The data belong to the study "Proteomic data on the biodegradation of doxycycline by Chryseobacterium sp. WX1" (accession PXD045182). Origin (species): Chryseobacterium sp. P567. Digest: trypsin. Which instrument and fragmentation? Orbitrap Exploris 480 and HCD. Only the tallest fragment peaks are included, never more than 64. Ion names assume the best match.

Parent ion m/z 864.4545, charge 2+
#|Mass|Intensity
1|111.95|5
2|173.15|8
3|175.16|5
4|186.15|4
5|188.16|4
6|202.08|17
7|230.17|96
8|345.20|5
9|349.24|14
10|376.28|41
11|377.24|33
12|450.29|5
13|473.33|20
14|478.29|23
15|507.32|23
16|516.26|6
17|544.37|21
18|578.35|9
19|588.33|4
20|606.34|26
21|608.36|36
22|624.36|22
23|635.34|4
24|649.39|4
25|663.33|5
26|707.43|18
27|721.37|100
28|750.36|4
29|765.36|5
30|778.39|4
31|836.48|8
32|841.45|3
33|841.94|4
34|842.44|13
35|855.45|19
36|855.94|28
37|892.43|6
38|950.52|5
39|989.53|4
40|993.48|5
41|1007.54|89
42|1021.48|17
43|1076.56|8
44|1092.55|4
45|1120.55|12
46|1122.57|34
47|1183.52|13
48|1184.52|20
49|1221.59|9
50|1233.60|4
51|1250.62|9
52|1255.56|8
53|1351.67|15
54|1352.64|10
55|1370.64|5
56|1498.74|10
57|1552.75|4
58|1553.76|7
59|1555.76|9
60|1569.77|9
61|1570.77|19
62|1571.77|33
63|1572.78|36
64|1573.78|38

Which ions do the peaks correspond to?
ion	m/z
y1 +K[+229.1629]	376.28
y2 +M	507.32
y3 +T	608.36
y4 +V	707.43
y5 +E	836.48
y6 +N	950.52
y7 +G	1007.54
y8 +N[+0.9840]	1122.57
y9 +Q	1250.62
y10 +T	1351.67
b1 +[+229.1629]-F	377.24
b2 +T	478.29
b3 +Q	606.34
b4 +N[+0.9840]	721.37
b5 +G	778.39
b6 +N	892.43
b7 +E	1021.48
b8 +V	1120.55
b9 +T	1221.59
b10 +M	1352.64
y7-H2O	989.53
y9-NH3	1233.60
b3-H2O	588.33
a1	349.24
a2	450.29
a3	578.35
a7	993.48
a8	1092.55
prec-H2O^2	855.45
prec-NH3^2	855.94
intact tag	230.17

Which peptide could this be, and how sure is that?
[+229.1629]-FTQN[+0.9840]GNEVTMK[+229.1629] (99%)

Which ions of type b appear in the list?
b1, b2, b3, b4, b5, b6, b7, b8, b9 and b10.

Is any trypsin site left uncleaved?
The peptide contains none.